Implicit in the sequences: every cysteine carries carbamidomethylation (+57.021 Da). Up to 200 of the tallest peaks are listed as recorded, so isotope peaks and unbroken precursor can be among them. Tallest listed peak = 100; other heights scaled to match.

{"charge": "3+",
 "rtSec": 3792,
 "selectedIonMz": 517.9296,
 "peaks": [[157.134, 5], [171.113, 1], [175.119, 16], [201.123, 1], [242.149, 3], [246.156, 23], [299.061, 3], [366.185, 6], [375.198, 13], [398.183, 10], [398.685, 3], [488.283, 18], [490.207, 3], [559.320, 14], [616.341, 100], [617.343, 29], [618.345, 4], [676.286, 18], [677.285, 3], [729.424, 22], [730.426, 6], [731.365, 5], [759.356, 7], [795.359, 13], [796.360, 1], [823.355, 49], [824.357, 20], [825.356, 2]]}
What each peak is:
ion	m/z
LG internal	171.113
y1	175.119
LGA internal	242.149
y3	375.198
y4	488.283
b4	490.207
y5	559.320
y6	616.341
y6 M+1	617.343
y6 M+2	618.345
b5	676.286
b5 M+1	677.285
y7	729.424
y7 M+1	730.426
b6-64	759.356
a6	795.359
a6 M+1	796.360
b6	823.355
b6 M+1	824.357
b6 M+2	825.356
Top candidate: M(+15.99)ARDWFLGALAER
Estimated confidence: almost certain, 99%
Molecular formula: C69H106N20O19S
Intensity explained: 86%
Backbone bonds with an ion: 8 of 12

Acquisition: Experimental condition: organism: Homo sapiens; material: dental calculus (ancient). The proteins had been digested by trypsin. Spectra were acquired on Q Exactive HF.